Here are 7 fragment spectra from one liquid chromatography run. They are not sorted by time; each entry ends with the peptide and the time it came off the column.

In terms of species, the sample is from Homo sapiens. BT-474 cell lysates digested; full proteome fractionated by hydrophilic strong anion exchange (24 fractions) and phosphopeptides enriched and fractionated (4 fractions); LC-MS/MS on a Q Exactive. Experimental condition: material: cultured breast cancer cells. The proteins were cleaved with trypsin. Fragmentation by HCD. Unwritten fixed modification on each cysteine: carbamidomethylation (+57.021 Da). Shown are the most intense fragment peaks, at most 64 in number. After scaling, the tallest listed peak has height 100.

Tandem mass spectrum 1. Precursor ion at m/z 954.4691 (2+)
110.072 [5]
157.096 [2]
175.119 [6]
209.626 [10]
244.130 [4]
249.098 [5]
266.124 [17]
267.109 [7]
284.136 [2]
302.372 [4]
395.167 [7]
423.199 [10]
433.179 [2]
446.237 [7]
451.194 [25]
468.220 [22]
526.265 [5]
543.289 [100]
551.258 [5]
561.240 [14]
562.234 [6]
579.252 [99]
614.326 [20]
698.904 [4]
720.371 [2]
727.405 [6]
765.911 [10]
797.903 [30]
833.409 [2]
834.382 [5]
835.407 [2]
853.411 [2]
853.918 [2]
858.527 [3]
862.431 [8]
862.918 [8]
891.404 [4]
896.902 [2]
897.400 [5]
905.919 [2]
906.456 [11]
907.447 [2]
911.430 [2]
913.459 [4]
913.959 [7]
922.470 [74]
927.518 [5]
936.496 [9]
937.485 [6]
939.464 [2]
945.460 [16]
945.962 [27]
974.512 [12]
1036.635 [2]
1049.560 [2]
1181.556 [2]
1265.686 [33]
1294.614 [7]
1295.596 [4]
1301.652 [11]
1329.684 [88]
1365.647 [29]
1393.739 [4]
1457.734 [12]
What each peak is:
y1+ +R	175.119
y4+ +PSS	446.237
y5+ +P	543.289
y6+ +A	614.326
y7+ +L	727.405
y9+ +SL	927.518
y13+	1329.684
y14+ +Q	1457.734
y15++ +H	797.903
y16++ +E	862.431
b4+	451.194
b5+ +Q	579.252
b8+ +PSA	834.382
b12+	1294.614
b13+ +A	1365.647
y5-NH3+	526.265
y13-CH4SO+	1265.686
y14-CH4SO+	1393.739
y14-H2O++	720.371
y16-H2O++	853.411
y16-NH3++	853.918
b4-H2O+	433.179
b5-H2O+	561.240
b13-CH4SO+	1301.652
a2+	157.096
a4+	423.199
a5+	551.258
precursor-CH4SO++	922.470
precursor-H2O++	945.460
precursor-NH3++	945.962
EH-H2O internal	249.098
HQ internal	266.124
EH internal	267.109
EHQ internal	395.167
immonium H	110.072
Suggested sequence: SPEHQPSAM(+15.99)SLLAPPSSR, 99%
tR = 55.9 min

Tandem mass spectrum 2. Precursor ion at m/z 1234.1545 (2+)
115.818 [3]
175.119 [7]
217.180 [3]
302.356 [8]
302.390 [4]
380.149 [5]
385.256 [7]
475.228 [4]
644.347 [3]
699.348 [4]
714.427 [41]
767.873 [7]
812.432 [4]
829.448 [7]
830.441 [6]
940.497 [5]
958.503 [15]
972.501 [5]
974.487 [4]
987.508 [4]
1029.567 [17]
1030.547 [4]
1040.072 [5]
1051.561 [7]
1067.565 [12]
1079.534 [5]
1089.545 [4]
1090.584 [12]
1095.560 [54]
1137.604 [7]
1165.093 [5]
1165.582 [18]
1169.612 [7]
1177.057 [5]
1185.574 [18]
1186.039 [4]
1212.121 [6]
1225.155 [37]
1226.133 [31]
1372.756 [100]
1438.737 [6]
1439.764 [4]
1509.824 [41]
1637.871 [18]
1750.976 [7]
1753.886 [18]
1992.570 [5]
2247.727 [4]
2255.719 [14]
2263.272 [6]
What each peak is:
y1+ +R	175.119
y3+ +PI	385.256
y6+ +SNK	714.427
y7+ +D	829.448
y9+ +TV	1029.567
y12+ +PFV	1372.756
y13+ +H	1509.824
y14+ +Q	1637.871
y15+ +L	1750.976
y18++ +SQL	1040.072
y19++ +T	1090.584
b7+	830.441
b8+ +Q	958.503
b9+ +H	1095.560
b12+ +PFV	1438.737
b15+ +TVD	1753.886
b6-H2O+	699.348
b7-H2O+	812.432
b8-H2O+	940.497
a9+	1067.565
precursor-H2O++	1225.155
Suggested sequence: WTTSQLLQHPFVTVDSNKPIR, 99%
tR = 85.6 min

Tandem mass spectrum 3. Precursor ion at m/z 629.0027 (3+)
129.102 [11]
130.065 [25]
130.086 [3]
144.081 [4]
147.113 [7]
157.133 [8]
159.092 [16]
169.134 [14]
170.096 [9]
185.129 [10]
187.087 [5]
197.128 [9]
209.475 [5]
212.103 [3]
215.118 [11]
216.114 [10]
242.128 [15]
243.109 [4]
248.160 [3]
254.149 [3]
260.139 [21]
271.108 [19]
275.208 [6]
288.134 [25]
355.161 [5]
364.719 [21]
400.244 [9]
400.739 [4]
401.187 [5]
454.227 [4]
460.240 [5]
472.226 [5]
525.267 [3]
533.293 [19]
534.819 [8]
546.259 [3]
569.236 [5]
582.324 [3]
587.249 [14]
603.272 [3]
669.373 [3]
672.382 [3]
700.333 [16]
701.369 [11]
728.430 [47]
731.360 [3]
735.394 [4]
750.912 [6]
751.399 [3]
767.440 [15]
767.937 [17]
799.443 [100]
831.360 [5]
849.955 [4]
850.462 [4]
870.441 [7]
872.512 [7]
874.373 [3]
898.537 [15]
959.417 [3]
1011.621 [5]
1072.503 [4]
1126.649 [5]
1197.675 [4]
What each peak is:
y1+ +K	147.113
y2+ +K	275.208
y6+	728.430
y6++	364.719
y7++ +A	400.244
y8+ +V	898.537
y9+ +L	1011.621
y10+ +D	1126.649
y11+ +A	1197.675
y13++ +GM(+15.99)	701.369
y14++ +V	750.912
y15++ +P	799.443
y15+++	533.293
y16++ +T	849.955
b2+ +WT	288.134
b8+	874.373
y1-H2O+	129.102
y1-NH3+	130.086
y13-CH4SO++	669.373
y15-CH4SO++	767.440
a2+	260.139
PV-CO internal	169.134
PV internal	197.128
PVG internal	254.149
PEQ internal	355.161
PVGM(+15.99) internal	401.187
PEQV internal	454.227
PVGM(+15.99)A internal	472.226
PEQVK internal	582.324
PVGM(+15.99)AD internal	587.249
immonium W	159.092
y15-CH4SO++ M+1	767.937
y16++ M+1	850.462
Suggested sequence: WTPVGM(+15.99)ADLVAPEQVKK, 99%
tR = 70.1 min

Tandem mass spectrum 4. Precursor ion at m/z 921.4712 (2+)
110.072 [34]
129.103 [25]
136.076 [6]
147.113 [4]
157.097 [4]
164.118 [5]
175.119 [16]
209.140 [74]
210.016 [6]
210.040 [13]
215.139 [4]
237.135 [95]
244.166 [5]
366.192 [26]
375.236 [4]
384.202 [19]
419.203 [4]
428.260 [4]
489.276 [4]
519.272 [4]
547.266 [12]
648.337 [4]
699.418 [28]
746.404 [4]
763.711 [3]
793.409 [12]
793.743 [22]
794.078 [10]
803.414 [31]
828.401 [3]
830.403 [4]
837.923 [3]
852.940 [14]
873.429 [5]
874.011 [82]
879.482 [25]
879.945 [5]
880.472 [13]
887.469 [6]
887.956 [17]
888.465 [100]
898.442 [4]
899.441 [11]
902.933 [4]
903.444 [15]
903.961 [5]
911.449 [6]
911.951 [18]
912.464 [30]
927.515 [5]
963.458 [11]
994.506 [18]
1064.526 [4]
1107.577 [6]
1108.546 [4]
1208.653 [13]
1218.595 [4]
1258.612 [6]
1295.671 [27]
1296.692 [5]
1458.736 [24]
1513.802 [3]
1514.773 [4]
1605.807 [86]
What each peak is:
y1+ +R	175.119
y6+	879.482
y7+ +D	994.506
y9+ +TI	1208.653
y10+ +S	1295.671
y10++	648.337
y11+ +Y	1458.736
y12+ +F	1605.807
y12++	803.414
y13++ +V	852.940
b2+ +HV	237.135
b3+ +F	384.202
b4+ +Y	547.266
b8+	963.458
b3-H2O+	366.192
a2+	209.140
a4+	519.272
precursor-H2O++	912.464
TI internal	215.139
immonium H	110.072
immonium Y	136.076
Suggested sequence: HVFYSTIDWNKLYR, 99%
tR = 81.2 min

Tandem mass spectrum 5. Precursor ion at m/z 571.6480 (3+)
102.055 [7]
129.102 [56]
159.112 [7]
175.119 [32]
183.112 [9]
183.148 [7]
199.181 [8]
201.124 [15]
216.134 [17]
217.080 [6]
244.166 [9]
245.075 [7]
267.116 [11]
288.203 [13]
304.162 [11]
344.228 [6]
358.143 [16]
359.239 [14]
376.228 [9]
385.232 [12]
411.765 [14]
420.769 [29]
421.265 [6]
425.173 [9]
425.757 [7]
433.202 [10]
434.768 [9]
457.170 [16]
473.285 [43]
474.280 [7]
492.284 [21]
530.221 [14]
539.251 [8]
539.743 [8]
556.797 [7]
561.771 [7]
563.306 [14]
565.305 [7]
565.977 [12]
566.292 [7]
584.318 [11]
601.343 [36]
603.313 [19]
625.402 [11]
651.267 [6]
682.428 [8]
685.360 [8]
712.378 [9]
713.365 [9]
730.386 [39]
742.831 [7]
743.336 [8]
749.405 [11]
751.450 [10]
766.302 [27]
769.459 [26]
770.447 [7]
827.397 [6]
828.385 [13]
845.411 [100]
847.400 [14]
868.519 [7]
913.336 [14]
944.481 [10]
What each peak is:
y1+ +R	175.119
y2+ +L	288.203
y3+ +A	359.239
y4+ +N	473.285
y5+ +Q	601.343
y6+ +E	730.386
y7+ +D	845.411
y8+ +V	944.481
y13++	685.360
y14++ +K	749.405
b2+ +SK	216.134
b3+ +K	344.228
b6+ +PLA	625.402
b7+ +G	682.428
b8+ +S	769.459
b8++	385.232
b9+ +V	868.519
b9++	434.768
b10++ +D	492.284
b11++ +E	556.797
b14++ +QNA	713.365
y5-NH3+	584.318
y6-H2O+	712.378
y7-H2O+	827.397
y7-NH3+	828.385
b8-H2O+	751.450
b8-H2O++	376.228
b9-H2O++	425.757
precursor-NH3+++	565.977
DE-CO internal	217.080
DE internal	245.075
immonium E	102.055
Suggested sequence: SKKPLAGSVDEQNALR, 99%
tR = 36.4 min

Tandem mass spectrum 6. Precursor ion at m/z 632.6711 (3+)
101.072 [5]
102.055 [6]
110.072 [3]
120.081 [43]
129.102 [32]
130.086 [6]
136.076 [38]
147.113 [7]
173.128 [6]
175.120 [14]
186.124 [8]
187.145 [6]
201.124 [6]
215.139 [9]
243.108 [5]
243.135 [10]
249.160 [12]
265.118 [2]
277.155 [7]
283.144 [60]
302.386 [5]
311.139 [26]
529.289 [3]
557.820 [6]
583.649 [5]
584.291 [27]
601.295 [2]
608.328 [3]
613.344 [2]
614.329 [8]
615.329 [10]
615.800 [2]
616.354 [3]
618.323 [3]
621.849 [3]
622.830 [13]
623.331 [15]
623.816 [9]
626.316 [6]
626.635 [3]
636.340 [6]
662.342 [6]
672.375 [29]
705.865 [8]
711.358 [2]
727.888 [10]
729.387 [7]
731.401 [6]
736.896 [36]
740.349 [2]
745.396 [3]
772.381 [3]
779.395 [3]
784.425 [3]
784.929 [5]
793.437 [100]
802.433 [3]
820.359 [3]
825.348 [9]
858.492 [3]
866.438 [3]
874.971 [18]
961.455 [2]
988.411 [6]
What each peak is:
y1+ +K	147.113
y5+	616.354
y6+ +E	745.396
y10++	557.820
y11++ +Q	621.849
y12++ +T	672.375
y13++ +E	736.896
y14++ +L	793.437
y15++ +Y	874.971
y15+++	583.649
b2+ +FY	311.139
y1-H2O+	129.102
y1-NH3+	130.086
y13-H2O++	727.888
y14-H2O++	784.425
y14-NH3++	784.929
b15-H2O++	866.438
a2+	283.144
GK internal	186.124
LE-CO internal	215.139
QN internal	243.108
LE internal	243.135
YL-CO internal	249.160
YL internal	277.155
immonium Q	101.072
immonium E	102.055
immonium F	120.081
immonium Y	136.076
Suggested sequence: FYLETQAGKLEAQNRK, 99%
tR = 57.1 min

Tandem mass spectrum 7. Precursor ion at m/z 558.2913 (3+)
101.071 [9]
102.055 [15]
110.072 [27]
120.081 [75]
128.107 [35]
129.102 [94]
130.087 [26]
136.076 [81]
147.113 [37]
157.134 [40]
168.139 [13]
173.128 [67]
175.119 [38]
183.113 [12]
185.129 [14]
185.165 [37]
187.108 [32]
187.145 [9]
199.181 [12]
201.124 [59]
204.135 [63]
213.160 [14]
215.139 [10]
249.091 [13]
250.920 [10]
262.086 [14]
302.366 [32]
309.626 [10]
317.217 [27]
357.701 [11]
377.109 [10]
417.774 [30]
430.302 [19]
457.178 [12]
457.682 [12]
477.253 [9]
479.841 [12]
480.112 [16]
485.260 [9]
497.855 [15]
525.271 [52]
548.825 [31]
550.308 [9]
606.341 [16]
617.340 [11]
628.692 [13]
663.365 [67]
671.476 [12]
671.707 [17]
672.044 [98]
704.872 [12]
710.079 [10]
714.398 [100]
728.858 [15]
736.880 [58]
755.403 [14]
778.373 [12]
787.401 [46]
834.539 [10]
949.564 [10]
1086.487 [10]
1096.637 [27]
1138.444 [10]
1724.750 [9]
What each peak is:
y1+ +K	147.113
y2+ +G	204.135
y3+ +L	317.217
y4+ +L	430.302
y6+ +LK	671.476
y7+ +Y	834.539
y7++	417.774
y8+ +D	949.564
y9+ +F	1096.637
y9++	548.825
y10++ +D	606.341
y11++ +N	663.365
y12++ +M(+15.99)	736.880
y13++ +T	787.401
y13+++	525.271
b2+ +VT	201.124
y1-H2O+	129.102
y1-NH3+	130.087
y2-NH3+	187.108
y13-CH4SO++	755.403
b2-H2O+	183.113
a2+	173.128
TM(+15.99) internal	249.091
M(+15.99)N internal	262.086
M(+15.99)ND internal	377.109
immonium F	120.081
immonium Y	136.076
Suggested sequence: VTM(+15.99)NDFDYLKLLGK, 99%
tR = 94.8 min